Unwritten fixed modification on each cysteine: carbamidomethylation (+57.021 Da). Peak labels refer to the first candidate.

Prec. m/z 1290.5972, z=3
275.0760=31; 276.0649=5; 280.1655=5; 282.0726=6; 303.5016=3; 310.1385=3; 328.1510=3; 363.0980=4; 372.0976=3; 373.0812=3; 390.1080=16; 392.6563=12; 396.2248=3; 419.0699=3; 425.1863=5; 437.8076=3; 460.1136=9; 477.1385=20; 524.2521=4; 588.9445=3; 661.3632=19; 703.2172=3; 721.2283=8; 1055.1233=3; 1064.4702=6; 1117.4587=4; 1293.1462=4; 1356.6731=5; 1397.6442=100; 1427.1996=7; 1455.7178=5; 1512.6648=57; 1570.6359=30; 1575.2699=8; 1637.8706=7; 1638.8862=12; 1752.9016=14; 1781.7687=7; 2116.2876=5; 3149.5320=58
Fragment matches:
m/z 275.0760: b2
m/z 276.0649: internal-CD
m/z 363.0980: internal-CDS
m/z 372.0976: b3-H2O
m/z 373.0812: b3-NH3
m/z 390.1080: b3
m/z 460.1136: b4-NH3
m/z 477.1385: b4
m/z 661.3632: y7
m/z 703.2172: b6-H2O
m/z 721.2283: b6
m/z 1064.4702: y10
m/z 1117.4587: b10
m/z 1397.6442: y13
m/z 1512.6648: y14
m/z 1575.2699: y30^2
m/z 1781.7687: y17
m/z 3149.5320: y30
Putative peptide: NCDSPM[Oxidation]PTVVSTLTISNVRPGDDGIYNCEGLSGATR (0.90)
PTMs: oxidation on M6
Chemical formula: C158H257N47O60S3
Mass error: +0.8 ppm
Explained intensity: 71%
Neutral mass: 3868.770 Da
Stretches of unproven order: N1-C2, P5-M6, P7-V10, S11-R19, P20-D22, G24-Y26, N27-E29, G30-R36

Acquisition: The analysed material came from Schistosoma mansoni. Experimental condition: material: esophageal fragment; time: adult, 45 days after mouse infection. The proteins underwent trypsin digestion.